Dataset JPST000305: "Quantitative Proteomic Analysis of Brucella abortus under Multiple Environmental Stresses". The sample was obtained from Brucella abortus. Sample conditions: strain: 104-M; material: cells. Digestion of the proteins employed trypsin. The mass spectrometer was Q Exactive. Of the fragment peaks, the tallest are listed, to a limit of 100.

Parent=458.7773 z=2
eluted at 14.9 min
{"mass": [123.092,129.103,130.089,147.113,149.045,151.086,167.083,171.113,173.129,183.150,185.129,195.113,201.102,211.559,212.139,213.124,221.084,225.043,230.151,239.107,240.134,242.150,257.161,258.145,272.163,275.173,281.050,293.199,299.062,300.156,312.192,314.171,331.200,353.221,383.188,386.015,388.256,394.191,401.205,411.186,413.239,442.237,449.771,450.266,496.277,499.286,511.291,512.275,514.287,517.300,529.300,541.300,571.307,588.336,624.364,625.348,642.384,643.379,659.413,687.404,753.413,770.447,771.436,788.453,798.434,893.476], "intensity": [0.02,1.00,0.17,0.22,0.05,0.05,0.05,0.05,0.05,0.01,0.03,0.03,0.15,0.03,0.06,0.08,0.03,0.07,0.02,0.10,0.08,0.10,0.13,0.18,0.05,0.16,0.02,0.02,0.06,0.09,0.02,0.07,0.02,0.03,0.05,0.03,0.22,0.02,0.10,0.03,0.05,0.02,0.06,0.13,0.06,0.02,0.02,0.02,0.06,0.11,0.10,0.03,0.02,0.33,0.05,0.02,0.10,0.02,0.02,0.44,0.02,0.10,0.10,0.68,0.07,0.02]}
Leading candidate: KTVAELQK
Confidence: 99%
Modified residues: none
Protein match: Beta sliding clamp (dnaN, Q57G09)
Location: 229-236
Species: Brucella abortus
Measured neutral mass: 915.540 Da
Order not fixed by the main ion series: none
Ions assigned: 129.10 y1-H2O; 130.09 y1-NH3; 147.11 y1; 171.11 int VA; 212.14 b2-H2O; 213.12 b2-NH3; 230.15 b2; 242.15 int LQ; 257.16 y2-H2O; 258.15 y2-NH3; 272.16 int TVA; 275.17 y2; 300.16 int VAE; 312.19 b3-NH3; 314.17 int AEL; 388.26 y3; 401.21 int TVAE; 413.24 int VAEL; 449.77 precursor-H2O²⁺; 450.27 precursor-NH3²⁺; 499.29 y4-H2O; 511.29 b5-H2O; 512.28 b5-NH3; 517.30 y4; 529.30 b5; 571.31 y5-NH3; 588.34 y5; 642.38 b6; 687.40 y6; 753.41 b7-NH3; 770.45 b7; 771.44 y7-NH3; 788.45 y7